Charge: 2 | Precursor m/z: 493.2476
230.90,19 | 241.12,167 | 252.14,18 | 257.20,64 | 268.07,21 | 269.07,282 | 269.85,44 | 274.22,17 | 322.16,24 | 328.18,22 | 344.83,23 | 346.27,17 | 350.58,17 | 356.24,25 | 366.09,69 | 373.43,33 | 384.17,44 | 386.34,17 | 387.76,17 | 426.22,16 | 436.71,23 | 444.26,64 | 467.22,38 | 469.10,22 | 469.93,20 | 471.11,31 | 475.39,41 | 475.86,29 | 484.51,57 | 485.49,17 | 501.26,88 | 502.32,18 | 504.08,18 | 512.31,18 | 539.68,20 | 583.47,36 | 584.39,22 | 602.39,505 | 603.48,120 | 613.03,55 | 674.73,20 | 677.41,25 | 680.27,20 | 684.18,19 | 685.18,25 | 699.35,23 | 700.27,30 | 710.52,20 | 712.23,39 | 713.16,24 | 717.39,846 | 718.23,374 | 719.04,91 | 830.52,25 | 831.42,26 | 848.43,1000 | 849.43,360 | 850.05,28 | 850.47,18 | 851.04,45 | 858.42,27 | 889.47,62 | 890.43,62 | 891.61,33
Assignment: HMDTGAVVR
Probability: 99%
Close rivals: none
Mods: none
Formula: C40H68N14O13S
Calculated mass: 984.4811 Da
Intensity explained: 76%
Precursor neutral mass: 984.481 Da
What each peak is:
241.12	a2
257.20	y2-NH3
269.07	b2
366.09	b3-H2O
384.17	b3
444.26	y4
467.22	b4-H2O
501.26	y5
502.32	y5 13C
602.39	y6
603.48	y6 13C
699.35	y7-H2O
712.23	b7
717.39	y7
718.23	y7 13C
831.42	y8-NH3
848.43	y8
849.43	y8 13C

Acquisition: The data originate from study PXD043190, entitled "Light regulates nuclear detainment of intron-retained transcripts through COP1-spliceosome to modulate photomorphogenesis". Sample: Arabidopsis thaliana. Conditions of this sample: genotype: DCS5 overexpression (YFP tag); treatment: immunoprecipitation bait DCS5 (YFP tag). Protease: trypsin. Acquisition details: instrument Orbitrap Fusion, fragmentation HCD. Fragments were measured at unit resolution, so match them within 0.5 m/z.